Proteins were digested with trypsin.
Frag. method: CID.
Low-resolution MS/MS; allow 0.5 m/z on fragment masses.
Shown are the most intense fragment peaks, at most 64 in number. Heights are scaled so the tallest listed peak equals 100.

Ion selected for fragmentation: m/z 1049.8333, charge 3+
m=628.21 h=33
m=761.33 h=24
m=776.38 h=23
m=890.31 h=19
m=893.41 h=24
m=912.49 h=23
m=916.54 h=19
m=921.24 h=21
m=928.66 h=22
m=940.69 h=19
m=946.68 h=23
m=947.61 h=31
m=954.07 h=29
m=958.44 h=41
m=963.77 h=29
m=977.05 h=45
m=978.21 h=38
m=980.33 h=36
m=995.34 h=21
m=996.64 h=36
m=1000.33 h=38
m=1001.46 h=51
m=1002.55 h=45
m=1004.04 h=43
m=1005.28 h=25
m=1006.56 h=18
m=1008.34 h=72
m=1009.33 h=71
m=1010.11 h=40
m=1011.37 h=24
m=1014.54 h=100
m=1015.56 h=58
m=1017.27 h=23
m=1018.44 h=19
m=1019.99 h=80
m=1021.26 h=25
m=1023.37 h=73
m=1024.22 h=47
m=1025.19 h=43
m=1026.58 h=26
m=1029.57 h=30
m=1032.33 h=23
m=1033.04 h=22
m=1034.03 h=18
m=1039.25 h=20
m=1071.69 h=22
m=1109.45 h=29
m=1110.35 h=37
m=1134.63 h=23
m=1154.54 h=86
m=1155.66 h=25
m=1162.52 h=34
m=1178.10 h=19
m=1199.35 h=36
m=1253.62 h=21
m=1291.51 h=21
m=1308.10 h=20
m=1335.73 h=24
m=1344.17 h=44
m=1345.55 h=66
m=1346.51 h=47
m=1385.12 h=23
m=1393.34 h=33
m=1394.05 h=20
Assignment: (cam)-VITNQYNSPTGLYSSENISNFNNAVESK (low, 40%)
What each peak is:
761.33,y7
776.38,b6
890.31,b7 or y8-H2O
958.44,y17^2
963.77,b17^2
1019.99,b18^2
1109.45,y10
1308.10,b23^2
1345.55,b12
1346.51,b12 iso1
1393.34,b25^2